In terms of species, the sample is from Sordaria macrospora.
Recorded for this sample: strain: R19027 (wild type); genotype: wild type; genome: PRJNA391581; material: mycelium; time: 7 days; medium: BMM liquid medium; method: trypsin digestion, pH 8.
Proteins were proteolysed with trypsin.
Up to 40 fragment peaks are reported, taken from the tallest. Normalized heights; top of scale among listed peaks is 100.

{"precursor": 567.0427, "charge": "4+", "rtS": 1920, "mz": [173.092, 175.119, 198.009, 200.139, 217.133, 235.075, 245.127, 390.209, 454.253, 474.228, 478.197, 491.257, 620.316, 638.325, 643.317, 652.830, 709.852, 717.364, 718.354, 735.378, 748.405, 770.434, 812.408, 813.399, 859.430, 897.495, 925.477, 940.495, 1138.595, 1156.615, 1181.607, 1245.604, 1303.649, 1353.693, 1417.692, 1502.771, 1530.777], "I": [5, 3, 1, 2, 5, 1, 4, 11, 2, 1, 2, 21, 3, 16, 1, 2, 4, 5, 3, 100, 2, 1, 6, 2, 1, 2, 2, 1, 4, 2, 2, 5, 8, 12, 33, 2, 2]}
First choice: TASM[Oxidation]AKPRPISM[Oxidation]NLPFTGASR
Conf.: 0.99
Mods: oxidation on M4 and oxidation on M12
Molecular formula: C96H161N29O30S2
Theoretical neutral mass: 2264.1406 Da
Protein match: Linoleate diol synthase (SMACR_09193, A0A8S9A3N1)
Residues: 36-56
Observed mass: 2264.142 Da
Matched peaks: y1 175.12; y4 390.21; y5 491.26; y6 638.33; y7 735.38; b2 173.09; b5 478.20; b11 1156.62; b12 1303.65; b13 1417.69; b14 1530.78; y2-NH3 245.13; y5-NH3 474.23; y6-H2O 620.32; y7-H2O 717.36; y7-NH3 718.35; b11-H2O 1138.60; b12-H2O^2 643.32; b13-CH4SO 1353.69; a14 1502.77; internal-AK 200.14; internal-SM[Oxidation] 235.08